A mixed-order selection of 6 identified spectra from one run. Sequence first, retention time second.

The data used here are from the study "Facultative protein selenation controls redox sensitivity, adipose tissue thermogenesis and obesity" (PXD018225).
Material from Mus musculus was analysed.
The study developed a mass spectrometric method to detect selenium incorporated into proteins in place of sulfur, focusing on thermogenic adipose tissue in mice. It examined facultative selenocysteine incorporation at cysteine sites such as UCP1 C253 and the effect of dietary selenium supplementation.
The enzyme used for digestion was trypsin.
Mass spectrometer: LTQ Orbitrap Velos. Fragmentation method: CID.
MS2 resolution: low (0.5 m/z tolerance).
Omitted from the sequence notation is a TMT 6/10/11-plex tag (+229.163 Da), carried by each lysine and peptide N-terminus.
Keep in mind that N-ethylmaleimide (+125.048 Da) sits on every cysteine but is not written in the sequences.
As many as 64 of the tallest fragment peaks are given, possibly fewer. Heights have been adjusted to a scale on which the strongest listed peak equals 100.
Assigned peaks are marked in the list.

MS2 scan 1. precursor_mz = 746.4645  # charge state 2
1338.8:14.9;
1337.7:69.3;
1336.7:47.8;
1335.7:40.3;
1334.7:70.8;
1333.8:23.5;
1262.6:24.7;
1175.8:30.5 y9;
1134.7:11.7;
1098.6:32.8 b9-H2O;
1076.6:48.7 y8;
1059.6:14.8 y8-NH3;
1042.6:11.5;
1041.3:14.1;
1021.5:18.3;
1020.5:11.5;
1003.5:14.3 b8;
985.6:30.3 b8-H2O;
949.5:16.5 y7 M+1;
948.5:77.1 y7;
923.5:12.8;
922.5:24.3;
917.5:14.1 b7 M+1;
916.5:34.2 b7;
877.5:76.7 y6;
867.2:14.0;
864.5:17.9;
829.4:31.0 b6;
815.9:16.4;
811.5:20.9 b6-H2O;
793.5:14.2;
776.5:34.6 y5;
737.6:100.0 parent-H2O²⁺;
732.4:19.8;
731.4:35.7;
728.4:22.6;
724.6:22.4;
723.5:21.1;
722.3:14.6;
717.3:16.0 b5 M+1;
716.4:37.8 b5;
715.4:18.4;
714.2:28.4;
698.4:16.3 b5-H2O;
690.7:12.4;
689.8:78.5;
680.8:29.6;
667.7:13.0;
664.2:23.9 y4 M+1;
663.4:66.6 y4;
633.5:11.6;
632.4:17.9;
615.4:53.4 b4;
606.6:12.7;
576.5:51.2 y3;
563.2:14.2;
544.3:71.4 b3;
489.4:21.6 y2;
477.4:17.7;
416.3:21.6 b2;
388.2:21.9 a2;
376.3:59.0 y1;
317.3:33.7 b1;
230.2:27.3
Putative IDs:
#1 SVQATLSSLK, probability 0.99
Recorded at 46.4 min

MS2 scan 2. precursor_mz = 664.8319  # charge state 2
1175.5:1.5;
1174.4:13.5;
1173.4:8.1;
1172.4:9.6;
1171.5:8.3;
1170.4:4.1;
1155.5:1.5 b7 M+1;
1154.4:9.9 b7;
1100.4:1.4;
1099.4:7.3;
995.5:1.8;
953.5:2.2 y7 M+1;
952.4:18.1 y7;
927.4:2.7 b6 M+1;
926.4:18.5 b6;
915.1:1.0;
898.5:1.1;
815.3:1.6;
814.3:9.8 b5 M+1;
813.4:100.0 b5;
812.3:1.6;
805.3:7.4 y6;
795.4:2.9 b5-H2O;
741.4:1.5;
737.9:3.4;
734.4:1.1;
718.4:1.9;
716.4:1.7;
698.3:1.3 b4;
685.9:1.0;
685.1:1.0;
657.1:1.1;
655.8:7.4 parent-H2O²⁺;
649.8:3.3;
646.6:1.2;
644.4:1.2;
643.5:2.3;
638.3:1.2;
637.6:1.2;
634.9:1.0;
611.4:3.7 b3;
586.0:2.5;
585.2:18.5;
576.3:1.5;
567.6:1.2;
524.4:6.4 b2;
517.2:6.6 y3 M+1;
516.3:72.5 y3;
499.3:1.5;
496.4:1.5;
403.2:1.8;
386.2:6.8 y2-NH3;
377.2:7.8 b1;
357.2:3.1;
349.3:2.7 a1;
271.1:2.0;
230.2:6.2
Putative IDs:
#1 FFSSDICR, probability 0.99
Recorded at 60.5 min

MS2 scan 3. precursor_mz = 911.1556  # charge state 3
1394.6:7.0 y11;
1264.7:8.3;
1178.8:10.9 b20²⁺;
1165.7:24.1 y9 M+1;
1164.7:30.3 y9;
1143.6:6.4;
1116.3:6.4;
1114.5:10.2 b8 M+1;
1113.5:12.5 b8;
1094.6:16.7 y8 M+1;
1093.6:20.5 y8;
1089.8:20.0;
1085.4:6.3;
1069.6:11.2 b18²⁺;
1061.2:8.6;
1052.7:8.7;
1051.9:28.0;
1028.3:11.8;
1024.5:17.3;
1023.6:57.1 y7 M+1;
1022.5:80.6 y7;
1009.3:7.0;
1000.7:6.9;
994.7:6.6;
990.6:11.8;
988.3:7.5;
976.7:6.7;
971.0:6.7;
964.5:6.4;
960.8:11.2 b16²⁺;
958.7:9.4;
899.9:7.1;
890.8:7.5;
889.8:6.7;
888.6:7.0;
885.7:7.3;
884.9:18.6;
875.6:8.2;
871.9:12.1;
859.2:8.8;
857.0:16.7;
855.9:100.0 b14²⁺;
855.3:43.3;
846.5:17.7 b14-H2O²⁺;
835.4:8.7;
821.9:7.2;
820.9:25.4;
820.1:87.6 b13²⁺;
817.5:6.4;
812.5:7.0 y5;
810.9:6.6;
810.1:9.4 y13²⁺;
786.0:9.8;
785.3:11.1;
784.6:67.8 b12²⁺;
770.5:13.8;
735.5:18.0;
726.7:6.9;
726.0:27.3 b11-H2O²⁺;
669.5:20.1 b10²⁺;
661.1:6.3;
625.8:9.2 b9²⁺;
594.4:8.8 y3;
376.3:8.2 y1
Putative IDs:
#1 EQPLEMGVHSMVAAPLSMFAK, probability 0.99
Recorded at 113.5 min

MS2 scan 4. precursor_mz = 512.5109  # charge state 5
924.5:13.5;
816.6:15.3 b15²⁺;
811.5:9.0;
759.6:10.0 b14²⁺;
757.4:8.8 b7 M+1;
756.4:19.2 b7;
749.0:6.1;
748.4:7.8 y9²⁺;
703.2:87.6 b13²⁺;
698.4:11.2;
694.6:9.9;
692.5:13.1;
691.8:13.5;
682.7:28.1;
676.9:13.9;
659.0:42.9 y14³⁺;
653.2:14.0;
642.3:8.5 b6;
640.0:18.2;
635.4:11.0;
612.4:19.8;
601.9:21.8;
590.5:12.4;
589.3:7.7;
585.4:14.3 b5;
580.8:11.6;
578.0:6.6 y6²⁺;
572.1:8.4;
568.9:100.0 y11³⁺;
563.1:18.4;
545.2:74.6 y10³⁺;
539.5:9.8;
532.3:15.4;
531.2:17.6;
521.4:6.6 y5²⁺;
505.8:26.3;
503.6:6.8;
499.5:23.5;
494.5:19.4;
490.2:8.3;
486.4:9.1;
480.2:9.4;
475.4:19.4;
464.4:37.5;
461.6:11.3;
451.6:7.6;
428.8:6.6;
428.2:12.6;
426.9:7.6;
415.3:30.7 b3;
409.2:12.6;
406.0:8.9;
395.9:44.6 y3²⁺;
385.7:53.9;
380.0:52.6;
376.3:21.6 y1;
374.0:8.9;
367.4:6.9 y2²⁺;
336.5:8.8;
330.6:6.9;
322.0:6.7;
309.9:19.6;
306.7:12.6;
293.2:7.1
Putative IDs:
#1 GGAVAGNVAHILDLNHGKK, probability 0.99
Recorded at 41.7 min

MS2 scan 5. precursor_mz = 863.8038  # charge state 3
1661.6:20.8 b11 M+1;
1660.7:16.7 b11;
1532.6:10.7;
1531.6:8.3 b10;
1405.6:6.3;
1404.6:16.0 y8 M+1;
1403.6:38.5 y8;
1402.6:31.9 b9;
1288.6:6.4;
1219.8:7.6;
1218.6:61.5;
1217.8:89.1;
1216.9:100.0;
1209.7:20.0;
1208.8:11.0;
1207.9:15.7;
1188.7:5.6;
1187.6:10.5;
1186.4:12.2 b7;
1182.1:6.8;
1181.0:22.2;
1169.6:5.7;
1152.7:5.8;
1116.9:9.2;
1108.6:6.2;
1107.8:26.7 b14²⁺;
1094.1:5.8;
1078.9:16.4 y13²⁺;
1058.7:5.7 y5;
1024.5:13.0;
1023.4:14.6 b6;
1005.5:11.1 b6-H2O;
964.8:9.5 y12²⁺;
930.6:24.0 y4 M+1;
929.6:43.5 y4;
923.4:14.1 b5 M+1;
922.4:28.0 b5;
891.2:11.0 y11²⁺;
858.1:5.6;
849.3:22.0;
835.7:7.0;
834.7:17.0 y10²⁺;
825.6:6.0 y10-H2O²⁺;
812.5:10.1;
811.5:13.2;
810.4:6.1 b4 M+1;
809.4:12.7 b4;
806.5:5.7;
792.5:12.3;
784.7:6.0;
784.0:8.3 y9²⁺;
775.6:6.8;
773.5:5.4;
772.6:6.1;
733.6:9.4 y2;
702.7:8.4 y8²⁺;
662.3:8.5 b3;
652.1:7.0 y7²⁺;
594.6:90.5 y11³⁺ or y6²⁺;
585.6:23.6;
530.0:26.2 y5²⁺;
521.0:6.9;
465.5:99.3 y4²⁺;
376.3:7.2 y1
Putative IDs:
#1 GFCFITYTDEEPVKK, probability 0.99
Recorded at 81.3 min

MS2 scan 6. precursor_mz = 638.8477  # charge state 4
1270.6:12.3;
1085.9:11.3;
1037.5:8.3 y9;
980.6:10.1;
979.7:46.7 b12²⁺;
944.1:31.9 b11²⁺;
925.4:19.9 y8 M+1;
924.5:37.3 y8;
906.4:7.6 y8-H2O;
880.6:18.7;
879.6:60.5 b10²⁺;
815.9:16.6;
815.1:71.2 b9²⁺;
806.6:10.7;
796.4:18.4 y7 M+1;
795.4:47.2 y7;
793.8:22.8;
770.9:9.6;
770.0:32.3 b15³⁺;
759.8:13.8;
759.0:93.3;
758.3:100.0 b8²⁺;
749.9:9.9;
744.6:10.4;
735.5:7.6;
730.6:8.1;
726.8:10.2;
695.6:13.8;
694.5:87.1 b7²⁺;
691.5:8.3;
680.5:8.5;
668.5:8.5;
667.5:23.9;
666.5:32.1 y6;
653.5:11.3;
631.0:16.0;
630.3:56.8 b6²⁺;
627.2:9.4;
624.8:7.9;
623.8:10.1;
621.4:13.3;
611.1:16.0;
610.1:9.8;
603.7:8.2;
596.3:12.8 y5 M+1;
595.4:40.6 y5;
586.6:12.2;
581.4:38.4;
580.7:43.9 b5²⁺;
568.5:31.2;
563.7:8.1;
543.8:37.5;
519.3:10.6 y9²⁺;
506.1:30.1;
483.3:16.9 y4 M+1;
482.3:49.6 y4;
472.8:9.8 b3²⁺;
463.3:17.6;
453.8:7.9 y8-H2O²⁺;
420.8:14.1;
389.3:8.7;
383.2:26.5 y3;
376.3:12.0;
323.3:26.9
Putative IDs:
#1 KCESEVQQLEEALVHAR, probability 0.99
Recorded at 73.3 min